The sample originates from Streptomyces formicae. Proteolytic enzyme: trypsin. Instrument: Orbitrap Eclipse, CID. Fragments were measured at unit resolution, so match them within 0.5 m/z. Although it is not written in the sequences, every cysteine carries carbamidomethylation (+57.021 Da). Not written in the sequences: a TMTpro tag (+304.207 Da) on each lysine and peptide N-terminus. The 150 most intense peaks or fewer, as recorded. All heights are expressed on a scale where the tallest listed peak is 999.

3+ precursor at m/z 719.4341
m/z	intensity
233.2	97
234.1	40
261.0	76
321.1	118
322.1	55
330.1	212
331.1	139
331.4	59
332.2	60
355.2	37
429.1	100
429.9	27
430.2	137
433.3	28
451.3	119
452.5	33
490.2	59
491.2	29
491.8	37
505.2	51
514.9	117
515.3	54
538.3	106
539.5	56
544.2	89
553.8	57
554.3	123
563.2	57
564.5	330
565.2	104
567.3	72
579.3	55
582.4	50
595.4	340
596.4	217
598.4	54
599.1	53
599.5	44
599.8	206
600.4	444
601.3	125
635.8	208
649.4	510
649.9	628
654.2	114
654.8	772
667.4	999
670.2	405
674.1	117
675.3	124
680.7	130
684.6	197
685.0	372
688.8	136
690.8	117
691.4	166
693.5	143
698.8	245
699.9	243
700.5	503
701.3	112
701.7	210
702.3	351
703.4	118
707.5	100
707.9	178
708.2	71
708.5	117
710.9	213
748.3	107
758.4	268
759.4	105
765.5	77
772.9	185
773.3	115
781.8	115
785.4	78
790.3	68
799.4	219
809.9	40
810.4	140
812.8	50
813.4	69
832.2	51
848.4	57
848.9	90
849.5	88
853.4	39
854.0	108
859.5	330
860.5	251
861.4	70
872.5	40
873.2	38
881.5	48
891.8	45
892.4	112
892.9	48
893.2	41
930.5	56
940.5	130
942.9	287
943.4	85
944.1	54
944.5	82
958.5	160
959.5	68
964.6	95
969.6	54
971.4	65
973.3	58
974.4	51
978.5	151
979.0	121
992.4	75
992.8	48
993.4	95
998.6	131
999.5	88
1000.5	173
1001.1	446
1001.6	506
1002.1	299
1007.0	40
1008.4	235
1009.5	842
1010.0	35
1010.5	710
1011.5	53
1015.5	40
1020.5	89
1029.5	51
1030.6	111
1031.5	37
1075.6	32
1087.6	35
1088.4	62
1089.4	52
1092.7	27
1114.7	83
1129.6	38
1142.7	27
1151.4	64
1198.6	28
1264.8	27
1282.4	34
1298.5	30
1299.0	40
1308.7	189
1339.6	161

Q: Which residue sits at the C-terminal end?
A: That is lysine (K).

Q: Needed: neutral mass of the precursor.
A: Multiplying (m/z − 1.00728) by 3 gives a neutral mass of 2155.280 Da.

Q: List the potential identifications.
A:
- KAGYVAVTYGSK (0.99)

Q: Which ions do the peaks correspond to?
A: y1 451.3 | y1 iso1 452.5 | b4 2+ 514.9 | y2 538.3 | b5 2+ 564.5 | y8 2+ 565.2 | y3 595.4 | b6 2+ 599.8 | b7 2+ 649.4 | y11 2+ 710.9 | y4 758.4 | y4 iso1 759.4 | b9 2+ 781.8 | y5 859.5 | y6 958.5 | y6 iso1 959.5 | y7 1029.5 | b6 1198.6

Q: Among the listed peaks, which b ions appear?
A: b4, b5, b6, b7 and b9.